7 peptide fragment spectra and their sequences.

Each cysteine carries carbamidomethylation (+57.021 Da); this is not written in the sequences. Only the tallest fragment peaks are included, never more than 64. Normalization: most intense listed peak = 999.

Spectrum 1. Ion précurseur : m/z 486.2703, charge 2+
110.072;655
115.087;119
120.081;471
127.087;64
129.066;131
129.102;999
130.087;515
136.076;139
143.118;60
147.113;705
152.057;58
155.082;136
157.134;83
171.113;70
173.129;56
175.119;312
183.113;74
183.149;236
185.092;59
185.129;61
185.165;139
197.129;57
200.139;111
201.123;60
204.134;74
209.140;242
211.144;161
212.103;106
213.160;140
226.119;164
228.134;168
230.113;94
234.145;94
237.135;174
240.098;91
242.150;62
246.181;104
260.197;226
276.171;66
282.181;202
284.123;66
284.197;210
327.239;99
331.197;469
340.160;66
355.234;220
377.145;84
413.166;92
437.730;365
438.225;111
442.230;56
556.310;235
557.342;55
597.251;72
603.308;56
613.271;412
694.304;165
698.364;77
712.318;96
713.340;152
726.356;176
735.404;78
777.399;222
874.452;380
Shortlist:
1) HVDFNIVK	95%
Assigned peaks: imm. H at 110.07; imm. F at 120.08; y1-18 at 129.10; y1-17 at 130.09; y1 at 147.11; a2 at 209.14; b2 at 237.14; y2 at 246.18; int DFN at 377.15; b5 at 613.27; a6 at 698.36; b6 at 726.36; y6 at 735.40

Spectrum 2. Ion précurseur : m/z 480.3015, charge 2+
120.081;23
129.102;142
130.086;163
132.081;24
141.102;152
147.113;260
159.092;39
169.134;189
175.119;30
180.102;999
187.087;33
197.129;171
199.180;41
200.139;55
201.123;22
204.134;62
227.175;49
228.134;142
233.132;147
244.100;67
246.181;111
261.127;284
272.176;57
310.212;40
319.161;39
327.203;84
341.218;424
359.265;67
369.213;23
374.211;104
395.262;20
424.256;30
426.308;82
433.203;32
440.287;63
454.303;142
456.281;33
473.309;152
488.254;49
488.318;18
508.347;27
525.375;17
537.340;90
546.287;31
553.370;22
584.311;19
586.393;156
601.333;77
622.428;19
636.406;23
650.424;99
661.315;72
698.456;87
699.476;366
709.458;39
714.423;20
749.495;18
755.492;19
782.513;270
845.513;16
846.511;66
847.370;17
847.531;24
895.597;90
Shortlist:
1) LM(+15.99)LINLVK	99%
Assigned peaks: y1-18 at 129.10; y1-17 at 130.09; y1 at 147.11; b2-64 at 197.13; a2 at 233.13; y2 at 246.18; b2 at 261.13; b3-64 at 310.21; int NLV at 327.20; int LIN at 341.22; y3 at 359.27; b3 at 374.21; int INLV at 440.29; int LINL at 454.30; y4-17 at 456.28; y4 at 473.31; int M(+15.99)LIN at 488.25; b5-64 at 537.34; b5-17 at 584.31; y5 at 586.39; b5 at 601.33; b6-64 at 650.42; y6 at 699.48; b6 at 714.42; b7-64 at 749.50; y7-64 at 782.51; y7 at 846.51

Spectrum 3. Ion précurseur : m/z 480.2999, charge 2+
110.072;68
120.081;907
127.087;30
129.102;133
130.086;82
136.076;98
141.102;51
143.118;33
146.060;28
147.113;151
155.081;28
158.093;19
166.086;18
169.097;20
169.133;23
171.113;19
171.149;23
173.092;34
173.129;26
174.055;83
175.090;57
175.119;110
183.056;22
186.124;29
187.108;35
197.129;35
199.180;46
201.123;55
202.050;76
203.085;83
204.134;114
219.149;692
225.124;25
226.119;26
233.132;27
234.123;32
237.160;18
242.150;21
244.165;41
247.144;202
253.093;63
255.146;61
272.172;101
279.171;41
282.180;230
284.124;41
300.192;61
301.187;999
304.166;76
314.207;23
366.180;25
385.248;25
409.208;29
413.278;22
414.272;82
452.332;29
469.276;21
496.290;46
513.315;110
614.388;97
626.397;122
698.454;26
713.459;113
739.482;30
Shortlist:
1) FVVSLLPGK	99%
Assigned peaks: imm. F at 120.08; int PG-28 at 127.09; y1-18 at 129.10; y1-17 at 130.09; y1 at 147.11; int PG at 155.08; int SL-28 at 173.13; y2-18 at 186.12; y2-17 at 187.11; int SL at 201.12; y2 at 204.13; a2 at 219.15; b2 at 247.14; int VSL-18 at 282.18; int VSL at 300.19; y3 at 301.19; int SLL at 314.21; int VSLL at 413.28; y4 at 414.27; y6 at 614.39; y7 at 713.46

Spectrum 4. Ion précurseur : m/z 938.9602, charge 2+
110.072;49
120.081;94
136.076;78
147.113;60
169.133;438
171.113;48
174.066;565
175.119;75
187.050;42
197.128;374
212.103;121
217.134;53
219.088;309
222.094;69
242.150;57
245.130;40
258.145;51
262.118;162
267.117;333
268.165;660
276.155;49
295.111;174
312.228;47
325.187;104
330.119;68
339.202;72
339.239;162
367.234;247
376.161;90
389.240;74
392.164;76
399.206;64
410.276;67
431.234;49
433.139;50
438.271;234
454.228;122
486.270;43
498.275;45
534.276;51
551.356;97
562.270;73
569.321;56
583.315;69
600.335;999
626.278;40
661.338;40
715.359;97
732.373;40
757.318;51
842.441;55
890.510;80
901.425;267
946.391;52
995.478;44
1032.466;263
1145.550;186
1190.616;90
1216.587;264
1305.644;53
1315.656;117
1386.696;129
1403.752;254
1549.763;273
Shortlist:
1) MYPVAVAIMGEDPNLEK	99%
Assigned peaks: imm. Y at 136.08; y1 at 147.11; int AVA at 242.15; y2-18 at 258.15; a2 at 267.12; int PVA at 268.17; y2 at 276.16; b2 at 295.11; int PNL at 325.19; int PVAV at 367.23; y3 at 389.24; b3 at 392.16; int MGED at 433.14; int PVAVA at 438.27; int PNLE at 454.23; a5 at 534.28; int PVAVAI at 551.36; b5 at 562.27; y5 at 600.34; b6 at 661.34; y6 at 715.36; b7 at 732.37; y8 at 901.43; y9 at 1032.47; y10 at 1145.55; y11 at 1216.59; y12 at 1315.66; y13 at 1386.70

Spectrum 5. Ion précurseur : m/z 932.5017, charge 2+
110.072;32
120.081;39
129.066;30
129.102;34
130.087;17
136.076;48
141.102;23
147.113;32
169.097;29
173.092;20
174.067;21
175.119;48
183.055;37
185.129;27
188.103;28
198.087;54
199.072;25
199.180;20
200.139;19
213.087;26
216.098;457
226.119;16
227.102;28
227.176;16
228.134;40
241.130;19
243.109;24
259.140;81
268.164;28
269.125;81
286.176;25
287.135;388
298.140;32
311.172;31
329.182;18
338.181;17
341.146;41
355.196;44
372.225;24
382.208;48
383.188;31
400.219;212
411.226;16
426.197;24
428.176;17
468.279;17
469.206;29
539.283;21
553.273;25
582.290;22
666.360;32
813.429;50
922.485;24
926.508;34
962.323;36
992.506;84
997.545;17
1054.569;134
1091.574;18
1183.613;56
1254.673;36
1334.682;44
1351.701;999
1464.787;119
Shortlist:
1) NTALLPAEGALFLTNYR	99%
Assigned peaks: imm. F at 120.08; int GA at 129.07; imm. Y at 136.08; int PA-28 at 141.10; int PA at 169.10; int TA at 173.09; y1 at 175.12; int AL at 185.13; a2 at 188.10; b2-18 at 198.09; b2-17 at 199.07; int LL-28 at 199.18; b2 at 216.10; int LL at 227.18; a3 at 259.14; int TAL-18 at 268.16; b3-18 at 269.13; int TAL at 286.18; b3 at 287.14; int PAE at 298.14; int LTN-18 at 311.17; int LTN at 329.18; y2 at 338.18; a4 at 372.23; b4-18 at 382.21; b4-17 at 383.19; b4 at 400.22; int LPAE at 411.23; int PAEGA at 426.20; int PAEGAL at 539.28; y4 at 553.27; y5 at 666.36; y6 at 813.43; y7 at 926.51; y8 at 997.55; y9 at 1054.57; y10 at 1183.61; y12-17 at 1334.68; y12 at 1351.70; y13 at 1464.79

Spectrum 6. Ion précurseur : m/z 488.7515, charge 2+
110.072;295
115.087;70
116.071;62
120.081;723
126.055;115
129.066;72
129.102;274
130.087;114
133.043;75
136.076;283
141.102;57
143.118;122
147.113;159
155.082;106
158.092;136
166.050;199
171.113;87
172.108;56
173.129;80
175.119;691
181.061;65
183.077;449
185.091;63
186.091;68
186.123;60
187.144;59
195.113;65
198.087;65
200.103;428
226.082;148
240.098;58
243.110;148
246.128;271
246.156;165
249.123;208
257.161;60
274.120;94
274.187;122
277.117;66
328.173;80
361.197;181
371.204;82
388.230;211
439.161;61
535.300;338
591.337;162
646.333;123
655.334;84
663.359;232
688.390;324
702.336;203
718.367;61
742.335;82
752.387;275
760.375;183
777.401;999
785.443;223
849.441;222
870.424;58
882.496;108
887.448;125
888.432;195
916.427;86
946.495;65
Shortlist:
1) AQNQFNVR	99%
Assigned peaks: imm. F at 120.08; y1-17 at 158.09; a2 at 172.11; y1 at 175.12; b2-17 at 183.08; b2 at 200.10; int QN at 243.11; y2-17 at 257.16; y2 at 274.19; y3-17 at 371.20; y3 at 388.23; y4 at 535.30; y5-17 at 646.33; y5 at 663.36; y6-17 at 760.38; y6 at 777.40; y7-17 at 888.43

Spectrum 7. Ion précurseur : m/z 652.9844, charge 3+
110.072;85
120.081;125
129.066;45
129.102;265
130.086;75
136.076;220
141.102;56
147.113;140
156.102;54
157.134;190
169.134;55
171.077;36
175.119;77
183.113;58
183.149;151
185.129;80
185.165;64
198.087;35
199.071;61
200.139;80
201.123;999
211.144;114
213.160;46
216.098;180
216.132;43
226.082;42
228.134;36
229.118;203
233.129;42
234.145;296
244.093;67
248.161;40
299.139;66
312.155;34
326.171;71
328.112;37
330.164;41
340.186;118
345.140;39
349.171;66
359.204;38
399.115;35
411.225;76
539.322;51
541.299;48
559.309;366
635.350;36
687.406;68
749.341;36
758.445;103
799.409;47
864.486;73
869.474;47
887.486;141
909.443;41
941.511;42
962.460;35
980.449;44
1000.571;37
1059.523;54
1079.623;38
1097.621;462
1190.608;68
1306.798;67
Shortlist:
1) DITNEDGDPLEAKPLDSK	99%
Assigned peaks: y1-18 at 129.10; y1-17 at 130.09; y1 at 147.11; int PL-28 at 183.15; int TN-18 at 198.09; int AK at 200.14; a2 at 201.12; int PL at 211.14; int TN at 216.10; y2-18 at 216.13; int NE-18 at 226.08; b2 at 229.12; y2 at 234.15; int NE at 244.09; b3-18 at 312.16; int DPL at 326.17; b3 at 330.16; int PLE at 340.19; int TNE at 345.14; y3 at 349.17; int PLEA at 411.23; int PLEAK at 539.32; y5-18 at 541.30; y5 at 559.31; y6 at 687.41; y7 at 758.45; y8-18 at 869.47; y8 at 887.49; y9 at 1000.57; y10-18 at 1079.62; y10 at 1097.62

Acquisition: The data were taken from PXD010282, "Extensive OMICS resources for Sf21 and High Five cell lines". The study's record names Spodoptera frugiperda and Trichoplusia ni. Protease used: trypsin. Fragment m/z values are singly charged equivalents where a charge could be assigned, and as recorded otherwise.